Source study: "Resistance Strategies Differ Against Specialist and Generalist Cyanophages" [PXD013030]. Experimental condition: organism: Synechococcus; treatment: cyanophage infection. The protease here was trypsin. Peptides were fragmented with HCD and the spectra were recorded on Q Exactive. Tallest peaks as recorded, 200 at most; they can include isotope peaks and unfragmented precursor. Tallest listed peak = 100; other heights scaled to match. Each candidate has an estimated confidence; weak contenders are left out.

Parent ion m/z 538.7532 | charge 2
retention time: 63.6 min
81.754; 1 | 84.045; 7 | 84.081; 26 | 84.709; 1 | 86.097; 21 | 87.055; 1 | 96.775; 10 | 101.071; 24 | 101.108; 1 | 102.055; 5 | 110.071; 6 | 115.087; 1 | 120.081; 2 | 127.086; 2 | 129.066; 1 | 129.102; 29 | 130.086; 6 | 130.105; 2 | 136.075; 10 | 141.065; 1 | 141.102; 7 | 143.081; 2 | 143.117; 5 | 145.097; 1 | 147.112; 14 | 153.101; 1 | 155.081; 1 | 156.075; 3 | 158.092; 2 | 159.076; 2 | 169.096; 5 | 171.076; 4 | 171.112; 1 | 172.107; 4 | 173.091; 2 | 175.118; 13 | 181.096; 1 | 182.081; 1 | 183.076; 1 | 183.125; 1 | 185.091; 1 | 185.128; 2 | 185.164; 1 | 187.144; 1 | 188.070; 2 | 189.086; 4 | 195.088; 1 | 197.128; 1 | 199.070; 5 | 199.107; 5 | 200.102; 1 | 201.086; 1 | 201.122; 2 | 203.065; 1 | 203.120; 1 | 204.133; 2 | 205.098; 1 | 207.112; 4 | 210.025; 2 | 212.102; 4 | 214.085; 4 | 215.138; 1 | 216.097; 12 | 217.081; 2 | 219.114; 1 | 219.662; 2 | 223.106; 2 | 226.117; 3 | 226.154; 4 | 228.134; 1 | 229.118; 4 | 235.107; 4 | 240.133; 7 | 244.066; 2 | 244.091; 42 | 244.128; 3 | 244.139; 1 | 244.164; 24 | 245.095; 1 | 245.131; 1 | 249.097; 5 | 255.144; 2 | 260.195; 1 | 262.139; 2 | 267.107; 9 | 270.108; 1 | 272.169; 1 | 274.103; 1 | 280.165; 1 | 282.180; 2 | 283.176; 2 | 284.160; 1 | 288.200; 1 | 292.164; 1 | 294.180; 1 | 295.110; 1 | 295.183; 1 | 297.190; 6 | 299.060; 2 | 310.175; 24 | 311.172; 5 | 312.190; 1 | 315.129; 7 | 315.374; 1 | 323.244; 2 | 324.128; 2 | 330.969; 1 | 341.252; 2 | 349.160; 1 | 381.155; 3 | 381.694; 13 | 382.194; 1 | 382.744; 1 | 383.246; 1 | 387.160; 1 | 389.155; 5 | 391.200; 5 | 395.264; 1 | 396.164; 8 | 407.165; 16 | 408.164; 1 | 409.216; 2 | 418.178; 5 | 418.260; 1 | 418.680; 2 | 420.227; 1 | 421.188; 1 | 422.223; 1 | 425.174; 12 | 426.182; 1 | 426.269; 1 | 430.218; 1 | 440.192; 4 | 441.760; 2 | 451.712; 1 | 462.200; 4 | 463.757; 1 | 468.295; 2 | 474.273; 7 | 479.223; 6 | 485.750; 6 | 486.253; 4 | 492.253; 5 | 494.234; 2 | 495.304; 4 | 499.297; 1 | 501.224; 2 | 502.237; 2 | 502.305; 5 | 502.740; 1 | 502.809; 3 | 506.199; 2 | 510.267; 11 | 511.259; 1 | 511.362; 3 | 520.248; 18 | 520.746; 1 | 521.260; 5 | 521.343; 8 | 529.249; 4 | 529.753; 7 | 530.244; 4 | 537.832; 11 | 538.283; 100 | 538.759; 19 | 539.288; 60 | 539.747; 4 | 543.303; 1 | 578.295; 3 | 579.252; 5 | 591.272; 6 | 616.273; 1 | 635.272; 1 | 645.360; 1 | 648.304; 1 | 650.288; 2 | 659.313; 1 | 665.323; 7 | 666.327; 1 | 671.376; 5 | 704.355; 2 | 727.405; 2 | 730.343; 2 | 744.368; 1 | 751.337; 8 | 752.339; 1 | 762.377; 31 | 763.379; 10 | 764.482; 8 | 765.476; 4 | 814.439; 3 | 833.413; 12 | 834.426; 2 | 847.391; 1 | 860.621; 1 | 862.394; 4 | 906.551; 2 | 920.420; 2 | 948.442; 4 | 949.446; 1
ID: [Carbamidomethyl]-ADAPSGTC[Carbamidomethyl]IK - 0.85; else other - 0.15
Mods: carbamidomethylation on the N-terminus and carbamidomethylation on C8 | Mass error: -4.6 ppm | Matched intensity: 28% | Residues the ladder does not order: G6-T7
Marked peaks: 84.081 K-17 immonium | 86.097 L/I immonium | 101.071 a1 | 101.108 K immonium | 129.066 b1 | 129.102 y1-18 | 130.086 y1-17 | 130.105 y1-18 iso1 | 147.112 y1 | 216.097 a2 | 244.091 b2 | 260.195 y2 | 315.129 b3 | 381.694 y7^2 | 382.194 y7^2 iso1 | 420.227 y3 | 529.753 precursor-18^2 | 530.244 precursor-17^2 | 578.295 y5 | 616.273 internal-PSGTC[Carbamidomethyl]I | 648.304 y6-17 | 665.323 y6 | 666.327 y6 iso1 | 744.368 y7-18 | 762.377 y7 | 763.379 y7 iso1 | 833.413 y8 | 948.442 y9 | 949.446 y9 iso1